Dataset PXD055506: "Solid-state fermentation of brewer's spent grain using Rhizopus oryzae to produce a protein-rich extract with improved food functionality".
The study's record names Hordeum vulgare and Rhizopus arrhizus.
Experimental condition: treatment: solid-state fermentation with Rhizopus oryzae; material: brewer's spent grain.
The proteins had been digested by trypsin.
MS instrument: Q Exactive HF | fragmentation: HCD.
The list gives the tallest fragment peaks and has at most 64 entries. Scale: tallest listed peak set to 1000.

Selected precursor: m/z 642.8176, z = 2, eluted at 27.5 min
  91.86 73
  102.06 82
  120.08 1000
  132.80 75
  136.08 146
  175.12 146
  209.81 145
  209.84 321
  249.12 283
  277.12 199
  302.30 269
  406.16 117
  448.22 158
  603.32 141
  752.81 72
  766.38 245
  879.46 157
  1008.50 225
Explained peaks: y1 +R (175.12); y5 (603.32); y6 +Y (766.38); y7 +L (879.46); y8 +E (1008.50); b2 +FE (277.12); b3 +E (406.16); a2 (249.12); imm E (102.06); imm F (120.08); imm Y (136.08)
Likeliest peptide: FEELYSNNIR [very high]
Calculated mass: 1283.6146 Da | Mass error: +4.7 ppm | Bond coverage: 5 of 9 | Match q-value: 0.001 | Precursor neutral mass: 1283.621 Da